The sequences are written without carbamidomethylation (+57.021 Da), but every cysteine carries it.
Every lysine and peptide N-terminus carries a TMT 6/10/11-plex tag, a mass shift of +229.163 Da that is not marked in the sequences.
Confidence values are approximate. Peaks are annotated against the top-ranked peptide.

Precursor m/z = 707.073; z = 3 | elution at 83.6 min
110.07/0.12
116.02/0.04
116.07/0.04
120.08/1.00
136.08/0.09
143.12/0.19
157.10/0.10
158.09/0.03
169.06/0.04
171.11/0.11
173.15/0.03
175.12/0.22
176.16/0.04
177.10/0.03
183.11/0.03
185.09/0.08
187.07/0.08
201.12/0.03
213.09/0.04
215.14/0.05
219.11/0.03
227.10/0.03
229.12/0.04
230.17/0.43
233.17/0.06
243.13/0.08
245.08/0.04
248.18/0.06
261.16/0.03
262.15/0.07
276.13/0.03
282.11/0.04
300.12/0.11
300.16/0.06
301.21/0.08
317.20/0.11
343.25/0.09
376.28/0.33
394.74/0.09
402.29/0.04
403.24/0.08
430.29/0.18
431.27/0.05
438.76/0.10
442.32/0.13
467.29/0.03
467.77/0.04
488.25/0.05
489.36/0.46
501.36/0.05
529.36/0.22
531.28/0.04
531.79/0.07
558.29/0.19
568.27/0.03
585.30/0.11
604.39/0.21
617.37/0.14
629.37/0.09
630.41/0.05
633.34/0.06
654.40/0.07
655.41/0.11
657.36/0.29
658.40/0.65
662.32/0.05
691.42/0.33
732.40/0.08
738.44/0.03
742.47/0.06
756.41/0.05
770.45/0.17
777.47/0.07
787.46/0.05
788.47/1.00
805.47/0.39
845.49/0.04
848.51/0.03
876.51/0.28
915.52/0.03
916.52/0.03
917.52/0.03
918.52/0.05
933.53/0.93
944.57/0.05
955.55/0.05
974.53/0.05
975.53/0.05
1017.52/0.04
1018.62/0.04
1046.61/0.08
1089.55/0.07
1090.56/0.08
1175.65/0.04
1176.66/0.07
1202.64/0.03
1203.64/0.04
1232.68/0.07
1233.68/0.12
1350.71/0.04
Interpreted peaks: [(376.28, "y(1)"), (489.36, "y(2)"), (604.39, "y(3)"), (691.42, "y(4)"), (788.47, "y(5)"), (394.74, "y(5)^2"), (944.57, "y(7)"), (317.20, "b(1)"), (430.29, "b(2)"), (529.36, "b(3)"), (658.40, "b(4)"), (805.47, "b(5)"), (876.51, "b(6)"), (933.53, "b(7)"), (1046.61, "b(8)"), (1175.65, "b(9)"), (1232.68, "b(10)"), (787.46, "b(5)-H2O"), (915.52, "b(7)-H2O"), (402.29, "a(2)"), (501.36, "a(3)"), (630.41, "a(4)"), (777.47, "a(5)"), (848.51, "a(6)"), (1018.62, "a(8)"), (143.12, "internal-GL-CO"), (157.10, "internal-GV"), (169.06, "internal-EG-H2O"), (171.11, "internal-GL"), (185.09, "internal-PS"), (187.07, "internal-EG"), (201.12, "internal-VE-CO"), (215.14, "internal-LE-CO"), (219.11, "internal-FA"), (229.12, "internal-VE"), (243.13, "internal-LE"), (276.13, "internal-FAG"), (282.11, "internal-PSD-H2O"), (300.12, "internal-PSD"), (300.16, "internal-GLE"), (120.08, "F immonium"), (230.17, "whole tag"), (916.52, "b(7)-H2O 13C"), (917.52, "b(7)-H2O 13C2")]
Ranking: {"SLVEFAGLEGVPSDLK": "99%"}
Elemental formula: C91[13C]8H161N19[15N]2O29 | Monoisotopic mass: 2118.1978 Da | Source protein: GH23390p (Dmel\CG6028, Q95SI7) | Position in protein: 30-45 | Species: Drosophila melanogaster | Neutral mass: 2118.197 Da

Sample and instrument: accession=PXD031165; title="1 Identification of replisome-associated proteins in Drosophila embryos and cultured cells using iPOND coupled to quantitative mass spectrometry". The sample was obtained from Drosophila melanogaster. Sample conditions: extract: iPOND streptavidin pull-down of EdU-labelled nascent chromatin; multiplexed conditions: EdU pulse and thymidine chase replicates. Digestion protease: trypsin. Peptide fragmentation: HCD.